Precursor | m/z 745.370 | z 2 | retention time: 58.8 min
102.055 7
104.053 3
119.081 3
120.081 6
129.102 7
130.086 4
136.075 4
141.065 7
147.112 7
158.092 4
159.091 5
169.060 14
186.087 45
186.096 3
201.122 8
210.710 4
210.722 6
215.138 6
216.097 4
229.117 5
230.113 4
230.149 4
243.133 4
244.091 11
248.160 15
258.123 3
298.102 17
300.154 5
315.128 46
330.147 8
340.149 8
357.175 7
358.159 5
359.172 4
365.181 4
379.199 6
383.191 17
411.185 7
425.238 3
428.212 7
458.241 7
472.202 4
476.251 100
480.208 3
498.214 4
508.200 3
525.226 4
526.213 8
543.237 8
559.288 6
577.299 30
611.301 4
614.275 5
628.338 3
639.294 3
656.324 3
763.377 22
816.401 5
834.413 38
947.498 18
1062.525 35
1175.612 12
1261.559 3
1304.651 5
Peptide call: ANELDIAWTPMTK, probability 0.99
PTMs: none
Bonds covered: 11 of 12
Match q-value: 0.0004
Precursor neutral mass: 1488.725 Da
Stretches of unproven order: A1-N2
Identified fragments: imm E = 102.055, imm M = 104.053, y1-H2O+ = 129.102, y1-NH3+ = 130.086, y1+ = 147.112, a2+ = 158.092, imm W = 159.091, b2-NH3+ = 169.060, b2+ = 186.087, int LD-CO = 201.122, int EL-CO = 215.138, int NE-CO = 216.097, int LD = 229.117, y2-H2O+ = 230.149, int EL = 243.133, int NE = 244.091, y2+ = 248.160, int AW = 258.123, b3-NH3+ = 298.102, int DIA = 300.154, b3+ = 315.128, int TPM = 330.147, int ELD-H2O = 340.149, int NEL = 357.175, int ELD = 358.159, int AWT = 359.172, y3+ = 379.199, b4-NH3+ = 411.185, b4+ = 428.212, y4-H2O+ = 458.241, int NELD = 472.202, y4+ = 476.251, b5-H2O+ = 525.226, b5-NH3+ = 526.213, b5+ = 543.237, y5-H2O+ = 559.288, y5+ = 577.299, b6-NH3+ = 639.294, b6+ = 656.324, y6+ = 763.377, y7-H2O+ = 816.401, y7+ = 834.413, y8+ = 947.498, y9+ = 1062.525, y10+ = 1175.612, y11+ = 1304.651

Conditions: The sample comes from Actinia fragacea. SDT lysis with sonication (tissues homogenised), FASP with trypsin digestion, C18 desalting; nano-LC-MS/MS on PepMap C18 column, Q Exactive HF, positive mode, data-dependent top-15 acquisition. Proteolysis: trypsin. Which instrument and fragmentation? Q Exactive HF and HCD.